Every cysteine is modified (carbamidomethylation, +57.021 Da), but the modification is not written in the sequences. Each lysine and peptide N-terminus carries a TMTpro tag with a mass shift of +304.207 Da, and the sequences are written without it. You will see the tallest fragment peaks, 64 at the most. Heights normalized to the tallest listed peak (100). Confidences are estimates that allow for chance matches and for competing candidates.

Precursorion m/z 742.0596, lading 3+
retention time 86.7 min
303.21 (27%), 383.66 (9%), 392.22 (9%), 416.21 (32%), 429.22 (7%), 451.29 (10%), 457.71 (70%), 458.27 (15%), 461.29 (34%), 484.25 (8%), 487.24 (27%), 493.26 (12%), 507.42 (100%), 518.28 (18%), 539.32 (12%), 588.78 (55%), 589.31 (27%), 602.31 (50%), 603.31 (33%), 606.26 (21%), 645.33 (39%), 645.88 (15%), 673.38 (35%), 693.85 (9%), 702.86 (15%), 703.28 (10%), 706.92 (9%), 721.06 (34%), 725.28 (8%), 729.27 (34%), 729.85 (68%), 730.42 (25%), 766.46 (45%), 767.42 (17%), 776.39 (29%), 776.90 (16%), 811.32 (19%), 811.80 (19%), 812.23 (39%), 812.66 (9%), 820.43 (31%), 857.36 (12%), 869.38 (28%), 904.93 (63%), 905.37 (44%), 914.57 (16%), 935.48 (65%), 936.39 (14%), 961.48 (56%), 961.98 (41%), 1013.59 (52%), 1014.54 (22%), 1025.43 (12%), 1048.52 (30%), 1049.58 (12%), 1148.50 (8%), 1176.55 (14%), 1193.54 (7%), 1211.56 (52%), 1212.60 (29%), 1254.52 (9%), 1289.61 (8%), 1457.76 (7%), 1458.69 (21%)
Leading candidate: GVGPGGQGVYLDFADAIQR, 99%
Modifications: only the fixed ones; Molecular formula: C93[13C]7H155N25[15N]2O30; Theoretical neutral mass: 2223.1609 Da; Mass error: -1.8 ppm; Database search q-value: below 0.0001; Source protein: succinate dehydrogenase (KY5_7431, A0A291QL66); Location: 360-378; Measured neutral mass: 2223.157 Da; Order not shown by the fragments: G1-V2, P4-G6
Assigned peaks: 507.42 (b9^2) | 935.48 (y8) | 904.93 (b16^2) | 961.48 (b17^2) | 588.78 (b10^2) | 1211.56 (y10) | 1013.59 (b9) | 602.31 (y5) | 645.33 (b11^2) | 812.23 (b14^2) | 673.38 (y6) | 461.29 (b2) | 729.27 (b6) | 416.21 (y3) | 820.43 (y7) | 1048.52 (y9) | 1212.60 (y10 iso1) | 776.39 (b13^2) | 869.38 (b15^2) | 303.21 (y2) | 487.24 (y4) | 1014.54 (b9 iso1) | 606.26 (y10^2) | 518.28 (b3) | 914.57 (b8) | 702.86 (b12^2) | 936.39 (y8 iso1) | 1176.55 (b10) | 1049.58 (y9 iso1) | 857.36 (b7) | 1025.43 (b18^2) | 693.85 (b12-H2O^2) | 1289.61 (b11) | 429.22 (b7^2) | 1193.54 (y10-H2O)

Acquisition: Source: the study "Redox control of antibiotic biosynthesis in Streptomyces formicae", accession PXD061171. Taxonomy: Streptomyces formicae. Experimental condition: material: whole-cell biomass; medium: SFM agar; time: 5 days growth. Digestion protease: trypsin. Instrument used: Orbitrap Eclipse. Fragmentation used: CID. Expect fragment mass errors of up to 0.5 m/z.